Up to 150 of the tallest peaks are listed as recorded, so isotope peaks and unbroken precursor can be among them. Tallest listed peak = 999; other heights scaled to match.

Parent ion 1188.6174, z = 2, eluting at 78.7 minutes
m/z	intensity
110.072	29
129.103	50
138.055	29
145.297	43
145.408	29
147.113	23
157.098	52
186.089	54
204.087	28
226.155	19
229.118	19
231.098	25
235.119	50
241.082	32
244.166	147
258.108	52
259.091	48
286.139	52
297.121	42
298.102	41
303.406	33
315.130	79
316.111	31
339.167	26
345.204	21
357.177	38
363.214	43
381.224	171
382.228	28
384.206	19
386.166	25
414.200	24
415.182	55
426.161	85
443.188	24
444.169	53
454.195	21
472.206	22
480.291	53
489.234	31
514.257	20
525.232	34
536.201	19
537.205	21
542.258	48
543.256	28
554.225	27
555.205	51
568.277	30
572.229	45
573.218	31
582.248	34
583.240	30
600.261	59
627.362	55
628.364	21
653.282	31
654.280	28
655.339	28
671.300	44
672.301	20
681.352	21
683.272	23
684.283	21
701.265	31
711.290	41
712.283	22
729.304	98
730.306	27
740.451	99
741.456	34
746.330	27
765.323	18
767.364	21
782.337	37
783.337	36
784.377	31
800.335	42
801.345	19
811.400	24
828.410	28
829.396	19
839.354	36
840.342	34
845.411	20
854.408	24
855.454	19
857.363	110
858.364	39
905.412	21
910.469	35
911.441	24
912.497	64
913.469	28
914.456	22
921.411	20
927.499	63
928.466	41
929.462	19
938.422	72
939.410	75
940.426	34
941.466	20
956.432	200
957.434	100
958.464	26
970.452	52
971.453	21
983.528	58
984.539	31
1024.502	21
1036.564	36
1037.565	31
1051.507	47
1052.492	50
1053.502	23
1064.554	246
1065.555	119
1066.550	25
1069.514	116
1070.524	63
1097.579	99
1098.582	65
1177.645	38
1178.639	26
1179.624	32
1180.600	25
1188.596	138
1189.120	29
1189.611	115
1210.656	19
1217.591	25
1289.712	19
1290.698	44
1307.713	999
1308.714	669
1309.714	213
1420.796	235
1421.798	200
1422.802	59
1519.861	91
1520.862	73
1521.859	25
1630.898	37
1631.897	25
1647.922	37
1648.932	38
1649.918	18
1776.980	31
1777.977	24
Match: GVEEGQEQVIPINAGDLFVHPK, probability 99%
PTMs: none
Molecular formula: C106H166N28O34
Matched intensity: 68%
Bonds covered: 19 of 21
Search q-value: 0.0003
Taxon: Mus musculus
Order taken from the database: G1-V2, G15-D16
Fragment annotation:
y(1) +K	147.113
y(2) +P	244.166
y(3) +H	381.224
y(4) +V	480.291
y(5) +F	627.362
y(6) +L	740.451
y(8) +GD	912.497
y(9) +A	983.528
y(10) +N	1097.579
y(11) +I	1210.656
y(12) +P	1307.713
y(13) +I	1420.796
y(14) +V	1519.861
y(15) +Q	1647.922
y(16) +E	1776.980
b(2) +GV	157.098
b(3) +E	286.139
b(4) +E	415.182
b(5) +G	472.206
b(6) +Q	600.261
b(7) +E	729.304
b(8) +Q	857.363
b(9) +V	956.432
b(10) +I	1069.514
y(2)-H2O	226.155
y(3)-H2O	363.214
y(12)-H2O	1289.712
y(15)-NH3	1630.898
b(5)-H2O	454.195
b(6)-H2O	582.248
b(6)-NH3	583.240
b(7)-H2O	711.290
b(7)-NH3	712.283
b(8)-H2O	839.354
b(8)-NH3	840.342
b(9)-H2O	938.422
b(9)-NH3	939.410
b(10)-H2O	1051.507
b(10)-NH3	1052.492
a(2)	129.103
internal-GQ	186.089
internal-VE	229.118
internal-EE-CO	231.098
internal-HP	235.119
internal-EE-H2O	241.082
internal-QE	258.108
internal-EE	259.091
internal-EGQ-H2O	297.121
internal-EGQ	315.130
internal-EQV-H2O	339.167
internal-EQV	357.177
internal-QEQ	386.166
internal-GQEQ	443.188
internal-EEGQ	444.169
immonium H	110.072
y(3) isotope	382.228
y(5) isotope	628.364
b(7) isotope	730.306
y(6) isotope	741.456
b(8) isotope	858.364
b(9) isotope	957.434
y(9) isotope	984.539
b(10)-NH3 isotope	1053.502
b(10) isotope	1070.524
y(10) isotope	1098.582
y(12) isotope	1308.714
y(12) 2nd isotope	1309.714
y(13) isotope	1421.798
y(13) 2nd isotope	1422.802
y(14) isotope	1520.862
y(14) 2nd isotope	1521.859
y(15)-NH3 isotope	1631.897
y(15) isotope	1648.932
y(16) isotope	1777.977

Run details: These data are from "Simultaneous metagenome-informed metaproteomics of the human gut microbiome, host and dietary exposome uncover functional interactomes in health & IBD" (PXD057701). Organisms in this study: Homo sapiens and Mus musculus. The peptides result from digestion with trypsin. Precursor fragmentation: HCD.